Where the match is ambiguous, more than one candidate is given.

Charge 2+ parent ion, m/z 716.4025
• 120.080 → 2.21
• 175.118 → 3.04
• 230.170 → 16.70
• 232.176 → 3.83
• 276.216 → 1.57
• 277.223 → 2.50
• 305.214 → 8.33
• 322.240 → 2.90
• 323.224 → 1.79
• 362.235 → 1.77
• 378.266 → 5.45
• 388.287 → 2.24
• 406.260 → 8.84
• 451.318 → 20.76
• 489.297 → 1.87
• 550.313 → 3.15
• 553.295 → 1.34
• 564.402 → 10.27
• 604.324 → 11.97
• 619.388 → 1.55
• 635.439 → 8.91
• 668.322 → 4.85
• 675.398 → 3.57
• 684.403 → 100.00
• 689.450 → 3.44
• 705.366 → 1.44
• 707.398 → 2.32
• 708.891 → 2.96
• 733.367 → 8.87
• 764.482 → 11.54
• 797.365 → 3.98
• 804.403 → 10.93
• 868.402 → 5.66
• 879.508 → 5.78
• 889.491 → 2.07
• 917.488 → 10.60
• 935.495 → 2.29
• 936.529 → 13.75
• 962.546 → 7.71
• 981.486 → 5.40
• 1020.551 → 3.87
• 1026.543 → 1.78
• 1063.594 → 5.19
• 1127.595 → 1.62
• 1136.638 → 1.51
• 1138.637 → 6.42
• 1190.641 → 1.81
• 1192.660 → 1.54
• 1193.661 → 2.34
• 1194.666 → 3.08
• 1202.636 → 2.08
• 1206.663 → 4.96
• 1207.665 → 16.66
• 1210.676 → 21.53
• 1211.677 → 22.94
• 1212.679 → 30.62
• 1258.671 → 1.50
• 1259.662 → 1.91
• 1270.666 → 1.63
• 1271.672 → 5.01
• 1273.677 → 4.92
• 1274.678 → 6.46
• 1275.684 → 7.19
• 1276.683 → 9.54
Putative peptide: (tmtpro)-TM(ox)DQ(deam)ALK(tmtpro) (secure)
PTMs: a TMTpro tag on the N-terminus, oxidation on M2, deamidation on Q4 and a TMTpro tag on K7 | Monoisotopic mass: 1430.7936 Da | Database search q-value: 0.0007 | Observed mass: 1430.790 Da
Assignments:
• 120.080 → 2.21 (unknown)
• 175.118 → 3.04 (unknown)
• 230.170 → 16.70 (unknown)
• 232.176 → 3.83 (unknown)
• 276.216 → 1.57 (unknown)
• 277.223 → 2.50 (unknown)
• 305.214 → 8.33 (cleaved tag)
• 322.240 → 2.90 (unknown)
• 323.224 → 1.79 (unknown)
• 362.235 → 1.77 (unknown)
• 378.266 → 5.45 (a1)
• 388.287 → 2.24 (unknown)
• 406.260 → 8.84 (b1)
• 451.318 → 20.76 (y1)
• 489.297 → 1.87 (b2-CH4SO)
• 550.313 → 3.15 (unknown)
• 553.295 → 1.34 (b2)
• 564.402 → 10.27 (y2)
• 604.324 → 11.97 (b3-CH4SO)
• 619.388 → 1.55 (unknown)
• 635.439 → 8.91 (y3)
• 668.322 → 4.85 (b3)
• 675.398 → 3.57 (unknown)
• 684.403 → 100.00 (precursor-CH4SO++)
• 689.450 → 3.44 (unknown)
• 705.366 → 1.44 (unknown)
• 707.398 → 2.32 (precursor-H2O++)
• 708.891 → 2.96 (unknown)
• 733.367 → 8.87 (b4-CH4SO)
• 764.482 → 11.54 (y4)
• 797.365 → 3.98 (b4)
• 804.403 → 10.93 (b5-CH4SO)
• 868.402 → 5.66 (b5)
• 879.508 → 5.78 (y5)
• 889.491 → 2.07 (unknown)
• 917.488 → 10.60 (b6-CH4SO)
• 935.495 → 2.29 (unknown)
• 936.529 → 13.75 (unknown)
• 962.546 → 7.71 (y6-CH4SO)
• 981.486 → 5.40 (b6)
• 1020.551 → 3.87 (unknown)
• 1026.543 → 1.78 (y6)
• 1063.594 → 5.19 (unknown)
• 1127.595 → 1.62 (unknown)
• 1136.638 → 1.51 (unknown)
• 1138.637 → 6.42 (unknown)
• 1190.641 → 1.81 (unknown)
• 1192.660 → 1.54 (unknown)
• 1193.661 → 2.34 (unknown)
• 1194.666 → 3.08 (unknown)
• 1202.636 → 2.08 (unknown)
• 1206.663 → 4.96 (unknown)
• 1207.665 → 16.66 (unknown)
• 1210.676 → 21.53 (unknown)
• 1211.677 → 22.94 (unknown)
• 1212.679 → 30.62 (unknown)
• 1258.671 → 1.50 (unknown)
• 1259.662 → 1.91 (unknown)
• 1270.666 → 1.63 (unknown)
• 1271.672 → 5.01 (unknown)
• 1273.677 → 4.92 (unknown)
• 1274.678 → 6.46 (unknown)
• 1275.684 → 7.19 (unknown)
• 1276.683 → 9.54 (unknown)

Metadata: The biological source of the sample is Homo sapiens. Proteins were subjected to digestion with trypsin. Fragmentation by HCD; spectra measured on Orbitrap Exploris 480.